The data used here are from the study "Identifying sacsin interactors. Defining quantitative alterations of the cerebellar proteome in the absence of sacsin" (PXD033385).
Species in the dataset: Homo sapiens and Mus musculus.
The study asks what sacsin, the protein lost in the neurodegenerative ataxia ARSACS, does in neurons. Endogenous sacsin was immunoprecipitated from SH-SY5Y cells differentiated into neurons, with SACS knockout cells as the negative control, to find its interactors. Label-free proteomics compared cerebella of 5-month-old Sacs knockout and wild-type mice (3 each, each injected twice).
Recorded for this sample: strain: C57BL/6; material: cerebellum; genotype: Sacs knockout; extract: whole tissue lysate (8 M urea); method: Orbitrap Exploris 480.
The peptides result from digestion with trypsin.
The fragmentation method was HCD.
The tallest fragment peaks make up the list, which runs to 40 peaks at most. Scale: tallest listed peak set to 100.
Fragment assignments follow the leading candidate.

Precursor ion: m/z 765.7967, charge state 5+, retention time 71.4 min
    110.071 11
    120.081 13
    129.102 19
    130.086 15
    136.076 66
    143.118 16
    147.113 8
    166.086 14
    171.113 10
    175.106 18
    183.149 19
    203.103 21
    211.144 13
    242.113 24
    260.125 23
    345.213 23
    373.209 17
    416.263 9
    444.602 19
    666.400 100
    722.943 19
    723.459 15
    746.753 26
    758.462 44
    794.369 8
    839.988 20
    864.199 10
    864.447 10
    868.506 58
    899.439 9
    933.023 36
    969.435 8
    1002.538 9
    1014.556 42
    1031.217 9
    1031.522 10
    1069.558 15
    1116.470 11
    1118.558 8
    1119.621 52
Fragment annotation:
y4	416.263
y12^2+	666.400
y12^3+	444.602
y13^2+	722.943
y14^2+	758.462
y15^2+	839.988
y16^2+	868.506
y17^2+	933.023
y18^2+	1014.556
y20^2+	1119.621
y20^3+	746.753
y29^3+	1031.217
y30^3+	1069.558
b2	203.103
b3	260.125
b4	373.209
b16^2+	794.369
b18^2+	899.439
b3-H2O	242.113
a2	175.106
a4	345.213
internal GI-CO	143.118
internal GI	171.113
internal PI-CO	183.149
internal PI	211.144
H immonium	110.071
Y immonium	136.076
Candidates:
1. TTGIVM(ox)DSGDGVTHTVPIYEGYALPHAILRLDLAGR - 90%
Modified residues: oxidation on M6 | Molecular formula: C169H270N46O53S | Precursor error: -2.5 ppm | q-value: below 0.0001 | Residues the ladder does not order: V5-M6, S8-V16, P17-I18, P25-D32, L33-R36